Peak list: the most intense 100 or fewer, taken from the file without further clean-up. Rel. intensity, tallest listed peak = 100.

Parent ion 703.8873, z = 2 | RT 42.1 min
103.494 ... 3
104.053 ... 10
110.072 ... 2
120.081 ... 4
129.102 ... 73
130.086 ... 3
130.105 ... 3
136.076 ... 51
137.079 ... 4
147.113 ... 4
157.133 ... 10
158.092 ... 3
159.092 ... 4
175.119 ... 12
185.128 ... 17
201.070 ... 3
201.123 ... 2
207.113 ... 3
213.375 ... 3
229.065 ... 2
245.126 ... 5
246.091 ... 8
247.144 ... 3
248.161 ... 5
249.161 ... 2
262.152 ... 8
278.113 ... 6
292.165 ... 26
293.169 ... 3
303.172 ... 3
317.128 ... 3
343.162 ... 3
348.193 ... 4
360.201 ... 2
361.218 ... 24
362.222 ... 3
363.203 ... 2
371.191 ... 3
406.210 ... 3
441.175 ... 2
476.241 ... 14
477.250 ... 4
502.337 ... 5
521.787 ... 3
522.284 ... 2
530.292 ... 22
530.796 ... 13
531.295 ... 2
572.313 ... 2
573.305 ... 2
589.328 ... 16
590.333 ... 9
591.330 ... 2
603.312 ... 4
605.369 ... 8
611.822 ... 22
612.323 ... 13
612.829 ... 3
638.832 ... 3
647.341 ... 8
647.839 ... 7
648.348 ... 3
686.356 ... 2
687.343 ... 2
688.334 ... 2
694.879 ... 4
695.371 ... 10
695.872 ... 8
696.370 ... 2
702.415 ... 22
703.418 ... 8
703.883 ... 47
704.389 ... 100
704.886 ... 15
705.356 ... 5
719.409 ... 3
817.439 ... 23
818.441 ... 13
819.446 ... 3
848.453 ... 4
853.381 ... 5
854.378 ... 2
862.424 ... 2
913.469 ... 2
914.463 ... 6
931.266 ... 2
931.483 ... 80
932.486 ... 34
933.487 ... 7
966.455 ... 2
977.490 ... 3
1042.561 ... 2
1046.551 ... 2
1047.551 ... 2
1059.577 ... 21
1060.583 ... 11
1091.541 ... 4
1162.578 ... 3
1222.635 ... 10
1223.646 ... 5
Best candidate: LAYKNDLIDVSR (0.99)
Mods: none | Molecular formula: C62H103N17O20 | Calculated mass: 1405.7565 Da | Explained intensity: 63% | Neutral mass: 1405.760 Da
What each peak is: 175.119 y1 +R | 262.152 y2 +S | 361.218 y3 +V | 476.241 y4 +D | 589.328 y5 +I | 817.439 y7 +DL | 931.483 y8 +N | 1059.577 y9 +K | 530.292 y9 2+ | 1222.635 y10 +Y | 611.822 y10 2+ | 647.341 y11 2+ +A | 185.128 b2 +LA | 348.193 b3 +Y | 1046.551 b9 | 573.305 b10 2+ +V | 158.092 y1-NH3 | 245.126 y2-NH3 | 913.469 y8-H2O | 914.463 y8-NH3 | 1042.561 y9-NH3 | 603.312 y10-NH3 2+ | 638.832 y11-NH3 2+ | 572.313 b5-H2O | 687.343 b6-H2O | 688.334 b6-NH3 | 157.133 a2 | 694.879 precursor-H2O 2+ | 695.371 precursor-NH3 2+ | 703.883 precursor 2+ | 292.165 internal YK | 343.162 internal NDL | 363.203 internal AYK | 406.210 internal YKN | 136.076 imm Y | 137.079 imm Y isotope | 293.169 internal YK isotope | 362.222 y3 isotope | 530.796 y9 2+ isotope | 531.295 y9 2+ 2nd isotope | 590.333 y5 isotope | 612.323 y10 2+ isotope | 612.829 y10 2+ 2nd isotope | 647.839 y11 2+ isotope | 695.872 precursor-NH3 2+ isotope | 696.370 precursor-NH3 2+ 2nd isotope | 818.441 y7 isotope | 819.446 y7 2nd isotope | 932.486 y8 isotope | 933.487 y8 2nd isotope | 1047.551 b9 isotope | 1060.583 y9 isotope | 1223.646 y10 isotope

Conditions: The material is from Maribacter sp. MAR_2009_72. Experimental condition: strain: MAR_2009_72 (DSM 29384); material: cells; medium: HaHa_100V with 0.3 g/L casamino acids; treatment: galactose; dose: 2 g/L; time: harvest at OD600 0.25. Proteins were digested with trypsin. The spectra come from Q Exactive HF, and fragmentation was by HCD.